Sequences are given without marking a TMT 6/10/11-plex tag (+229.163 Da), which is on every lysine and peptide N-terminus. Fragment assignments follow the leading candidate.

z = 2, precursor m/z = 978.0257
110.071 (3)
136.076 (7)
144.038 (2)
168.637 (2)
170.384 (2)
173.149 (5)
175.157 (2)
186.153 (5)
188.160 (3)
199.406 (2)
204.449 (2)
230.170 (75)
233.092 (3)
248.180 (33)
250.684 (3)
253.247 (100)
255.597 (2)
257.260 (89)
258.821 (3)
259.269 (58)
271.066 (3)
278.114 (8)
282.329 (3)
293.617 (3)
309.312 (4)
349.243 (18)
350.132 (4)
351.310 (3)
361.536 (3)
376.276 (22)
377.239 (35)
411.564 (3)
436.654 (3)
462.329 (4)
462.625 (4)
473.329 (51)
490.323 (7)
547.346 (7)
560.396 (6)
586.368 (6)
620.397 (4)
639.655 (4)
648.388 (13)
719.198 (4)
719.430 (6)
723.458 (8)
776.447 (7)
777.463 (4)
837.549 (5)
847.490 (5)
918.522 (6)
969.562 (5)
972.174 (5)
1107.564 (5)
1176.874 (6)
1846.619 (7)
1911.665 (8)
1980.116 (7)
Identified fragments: 230.17 whole tag; 349.24 a1; 376.28 y1; 377.24 b1; 462.33 a2; 473.33 y2; 490.32 b2; 547.35 b3; 620.40 a4; 648.39 b4; 719.43 b5; 776.45 b6; 847.49 b7; 918.52 b8
First choice: FIGTAGAASTMMNPK
Confidence: 99%
Calculated mass: 1954.0422 Da
Precursor error: -2.7 ppm
Cleavages seen: 10 of 14
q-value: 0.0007
Protein match: Heat shock 70 kDa protein 14 (KIW84_058227, A0A9D4X5D0)
Position in protein: 47-61
Species: Pisum sativum
Observed mass: 1954.037 Da

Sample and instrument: The sample is from Lathyrus oleraceus subsp. oleraceus. Conditions of this sample: material: seed protein isolate. Digestion protease: trypsin. Acquisition instrument: Q Exactive.